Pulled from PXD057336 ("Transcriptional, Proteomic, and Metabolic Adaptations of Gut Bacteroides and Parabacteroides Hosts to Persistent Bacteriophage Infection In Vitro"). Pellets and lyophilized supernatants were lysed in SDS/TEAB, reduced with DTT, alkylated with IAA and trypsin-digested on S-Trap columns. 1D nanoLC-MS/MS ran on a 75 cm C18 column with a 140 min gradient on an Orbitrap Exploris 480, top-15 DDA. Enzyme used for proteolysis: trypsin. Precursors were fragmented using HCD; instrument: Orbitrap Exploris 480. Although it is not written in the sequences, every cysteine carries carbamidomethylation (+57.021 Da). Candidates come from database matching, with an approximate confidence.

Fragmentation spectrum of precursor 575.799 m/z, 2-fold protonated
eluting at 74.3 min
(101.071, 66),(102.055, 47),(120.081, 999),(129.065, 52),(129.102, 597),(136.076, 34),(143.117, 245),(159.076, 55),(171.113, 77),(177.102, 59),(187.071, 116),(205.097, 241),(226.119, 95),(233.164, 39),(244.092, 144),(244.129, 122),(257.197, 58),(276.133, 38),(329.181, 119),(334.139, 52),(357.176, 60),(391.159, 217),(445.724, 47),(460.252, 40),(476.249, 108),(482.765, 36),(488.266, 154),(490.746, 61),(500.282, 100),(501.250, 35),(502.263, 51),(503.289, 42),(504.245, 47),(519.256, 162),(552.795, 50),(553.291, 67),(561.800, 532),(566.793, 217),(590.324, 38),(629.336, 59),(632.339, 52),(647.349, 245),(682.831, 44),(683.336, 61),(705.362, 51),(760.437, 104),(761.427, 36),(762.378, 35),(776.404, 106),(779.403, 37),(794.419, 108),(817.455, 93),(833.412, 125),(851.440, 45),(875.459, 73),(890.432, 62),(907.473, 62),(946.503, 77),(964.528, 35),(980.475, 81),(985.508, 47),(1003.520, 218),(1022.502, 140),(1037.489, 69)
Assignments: nothing assigned
Peptide: none found